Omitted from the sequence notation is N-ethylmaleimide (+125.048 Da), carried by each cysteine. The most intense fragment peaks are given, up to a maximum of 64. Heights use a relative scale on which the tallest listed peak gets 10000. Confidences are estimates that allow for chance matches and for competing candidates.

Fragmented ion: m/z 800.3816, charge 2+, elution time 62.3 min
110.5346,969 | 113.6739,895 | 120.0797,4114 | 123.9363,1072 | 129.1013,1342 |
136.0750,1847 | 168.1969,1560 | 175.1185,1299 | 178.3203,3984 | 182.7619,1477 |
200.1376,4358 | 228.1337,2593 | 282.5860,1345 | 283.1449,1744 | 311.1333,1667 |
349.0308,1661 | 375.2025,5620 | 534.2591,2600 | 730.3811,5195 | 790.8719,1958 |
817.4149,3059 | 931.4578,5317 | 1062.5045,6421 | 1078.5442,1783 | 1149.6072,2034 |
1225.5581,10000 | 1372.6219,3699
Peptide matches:
1) NLFYMNSPVTSNGR [99%]
Modifications: none; Chemical formula: C69H106N20O22S; Calculated mass: 1598.7511 Da; Error: -1.5 ppm; Explained intensity: 70%; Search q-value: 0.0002; Neutral mass: 1598.749 Da; Stretches of unproven order: N1-L2, P8-V9, T10-G13
Fragment annotation:
ion	m/z
immonium F	120.0797
immonium Y	136.0750
y1	175.1185
a2	200.1376
b2	228.1337
b3	375.2025
y5	534.2591
y7	730.3811
y8	817.4149
y9	931.4578
y10	1062.5045
y11	1225.5581
y12	1372.6219

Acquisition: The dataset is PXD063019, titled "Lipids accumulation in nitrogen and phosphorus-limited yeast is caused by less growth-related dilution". Species listed for the study: Yarrowia lipolytica and Rhodotorula toruloides. Sample details: strain: IFO0880; material: cells; method: label-free data-dependent acquisition, Orbitrap Fusion Lumos. The protein sample was treated with trypsin for digestion. Fragmentation used: HCD.